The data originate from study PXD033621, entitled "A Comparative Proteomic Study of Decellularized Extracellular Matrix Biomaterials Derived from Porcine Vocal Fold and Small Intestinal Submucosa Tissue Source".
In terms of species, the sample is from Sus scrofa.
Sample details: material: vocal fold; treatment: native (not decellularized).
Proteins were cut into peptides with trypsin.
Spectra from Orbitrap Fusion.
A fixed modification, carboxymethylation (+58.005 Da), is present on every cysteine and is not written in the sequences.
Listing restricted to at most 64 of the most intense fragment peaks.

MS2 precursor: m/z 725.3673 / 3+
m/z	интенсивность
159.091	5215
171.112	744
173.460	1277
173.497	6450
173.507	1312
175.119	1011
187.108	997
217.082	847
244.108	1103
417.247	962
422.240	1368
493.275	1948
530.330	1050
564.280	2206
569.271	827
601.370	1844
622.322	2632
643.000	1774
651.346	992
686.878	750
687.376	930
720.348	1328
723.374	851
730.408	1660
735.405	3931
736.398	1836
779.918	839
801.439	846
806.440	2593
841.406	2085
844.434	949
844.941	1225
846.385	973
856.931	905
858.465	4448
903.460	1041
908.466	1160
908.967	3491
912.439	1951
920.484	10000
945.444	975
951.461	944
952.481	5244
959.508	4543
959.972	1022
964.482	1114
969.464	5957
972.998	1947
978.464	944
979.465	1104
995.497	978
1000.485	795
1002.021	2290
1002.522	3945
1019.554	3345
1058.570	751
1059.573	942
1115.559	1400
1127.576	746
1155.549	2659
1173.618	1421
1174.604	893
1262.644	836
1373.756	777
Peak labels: 422.240 is y3 +FQK; 493.275 is y4 +A; 622.322 is y5 +E; 735.405 is y6 +L; 806.440 is y7 +A; 920.484 is y8 +N; 1019.554 is y9 +V; 1262.644 is y11 +GW; 972.998 is y18^2; 841.406 is b9; 912.439 is b10 +A; 969.464 is b11 +G; 1155.549 is b12 +W; 720.348 is b15^2 +VNA; 903.460 is y8-NH3; 1002.522 is y9-NH3; 964.482 is y18-NH3^2; 951.461 is b11-H2O; 569.271 is b12-H2O^2; 171.112 is internal-VA; 217.082 is internal-TD; 244.108 is internal-GW; 159.091 is W immonium
Peptide matches: {"GATDDKGPVAGWVNALEAFQK": "99%"}
Molecular formula: C97H148N26O31 | Calculated monoisotopic mass: 2173.0804 Da | Precursor mass error: -0.1 ppm | Intensity explained: 47% | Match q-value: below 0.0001 | Stretches of unproven order: G1-T3, D4-V9, F19-K21